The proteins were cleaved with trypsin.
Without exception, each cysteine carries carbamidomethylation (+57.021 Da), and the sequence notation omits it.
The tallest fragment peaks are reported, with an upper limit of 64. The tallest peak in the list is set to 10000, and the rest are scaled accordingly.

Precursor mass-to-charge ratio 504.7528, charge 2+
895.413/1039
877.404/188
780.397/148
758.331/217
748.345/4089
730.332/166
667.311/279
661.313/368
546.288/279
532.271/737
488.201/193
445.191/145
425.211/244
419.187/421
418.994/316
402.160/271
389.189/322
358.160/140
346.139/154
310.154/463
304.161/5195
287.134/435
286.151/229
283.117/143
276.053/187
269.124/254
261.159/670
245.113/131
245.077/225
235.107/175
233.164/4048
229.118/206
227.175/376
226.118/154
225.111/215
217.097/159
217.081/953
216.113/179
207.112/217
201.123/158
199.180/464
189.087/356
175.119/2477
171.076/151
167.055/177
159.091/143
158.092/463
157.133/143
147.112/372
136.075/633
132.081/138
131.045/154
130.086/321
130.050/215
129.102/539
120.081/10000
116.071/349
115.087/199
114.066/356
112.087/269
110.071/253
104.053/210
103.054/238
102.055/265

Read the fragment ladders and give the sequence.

Given a precursor m/z of 504.7528 and a charge of 2+, the neutral mass equals 1007.491 Da.

y-ion series, C-terminus onward, starting at 19.018 (water plus a proton):
y1 175.119: +156.101 = R
y2 304.161: +129.042 = E
y3 419.187: +115.026 = D
y4 532.271: +113.084 = L/I
y5 661.313: +129.042 = E
y6 748.345: +87.032 = S
y7 895.413: +147.068 = F
How far from the last y ion to MH+? 113.09 = L/I

LFSELDER, calculated mass 1007.492 Da, is the peptide that was matched. The masses do not tell L from I, so that choice is not read from the ladders.

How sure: confident, 99%
Fragment ions:
175.12 → y1
304.16 → y2
419.19 → y3
532.27 → y4
661.31 → y5
748.35 → y6
895.41 → y7
261.16 → b2
158.09 → y1-NH3
286.15 → y2-H2O
287.13 → y2-NH3
402.16 → y3-NH3
730.33 → y6-H2O
877.40 → y7-H2O
233.16 → a2
189.09 → int. SE-CO
201.12 → int. LD-CO
207.11 → int. FS-CO
217.08 → int. SE
217.10 → int. FS-H2O
229.12 → int. LD
235.11 → int. FS
245.08 → int. DE
358.16 → int. ELD
445.19 → int. SELD
102.06 → immonium E
112.09 → immonium R-NH3
120.08 → immonium F